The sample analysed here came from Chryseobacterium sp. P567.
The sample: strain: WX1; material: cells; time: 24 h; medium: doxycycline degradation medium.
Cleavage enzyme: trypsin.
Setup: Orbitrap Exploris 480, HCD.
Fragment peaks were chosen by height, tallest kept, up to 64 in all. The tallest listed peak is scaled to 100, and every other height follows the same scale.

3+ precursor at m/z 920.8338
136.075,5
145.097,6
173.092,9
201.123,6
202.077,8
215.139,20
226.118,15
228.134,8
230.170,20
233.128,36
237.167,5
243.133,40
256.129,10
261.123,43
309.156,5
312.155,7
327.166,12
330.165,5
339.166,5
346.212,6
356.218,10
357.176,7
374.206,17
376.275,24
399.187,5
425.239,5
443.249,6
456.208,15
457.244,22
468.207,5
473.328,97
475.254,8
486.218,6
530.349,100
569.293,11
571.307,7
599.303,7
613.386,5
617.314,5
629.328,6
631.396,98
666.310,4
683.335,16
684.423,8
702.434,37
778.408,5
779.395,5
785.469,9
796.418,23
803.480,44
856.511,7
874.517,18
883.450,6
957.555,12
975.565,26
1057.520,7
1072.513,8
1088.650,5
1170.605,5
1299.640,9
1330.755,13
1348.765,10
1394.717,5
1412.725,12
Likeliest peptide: IELSSSPQTEINLPYITATATGPK[TMT6plex] (prob. 99%)
Monoisotopic mass: 2759.4796 Da
Mass error: -0.0 ppm
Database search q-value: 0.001
Precursor neutral mass: 2759.480 Da
Residues the ladder does not order: I1-E2, P7-E10, I11-N12, P14-Y15
Fragment assignments: 376.275 y1, 473.328 y2, 237.167 y2^2, 530.349 y3, 631.396 y4, 702.434 y5, 803.480 y6, 874.517 y7, 975.565 y8, 1088.650 y9, 1348.765 y11, 243.133 b2, 356.218 b3, 443.249 b4, 617.314 b6, 1072.513 b10, 1299.640 b12, 1412.725 b13, 613.386 y4-H2O, 684.423 y5-H2O, 785.469 y6-H2O, 856.511 y7-H2O, 957.555 y8-H2O, 1330.755 y11-H2O, 425.239 b4-H2O, 599.303 b6-H2O, 1394.717 b13-H2O, 215.139 a2, 145.097 TA-CO internal, 173.092 TA internal, 201.123 LS internal, 226.118 PQ internal, 228.134 IN internal, 233.128 PY-CO internal, 256.129 TGP internal, 261.123 PY internal, 309.156 PQT-H2O internal, 312.155 ELS-H2O internal, 327.166 PQT internal, 330.165 ELS internal, 339.166 EIN-H2O internal, 357.176 EIN internal, 374.206 LPY internal, 456.208 PQTE internal, 475.254 PYIT internal, 569.293 PQTEI internal, 683.335 PQTEIN internal, 136.075 immonium Y, 230.170 tag ion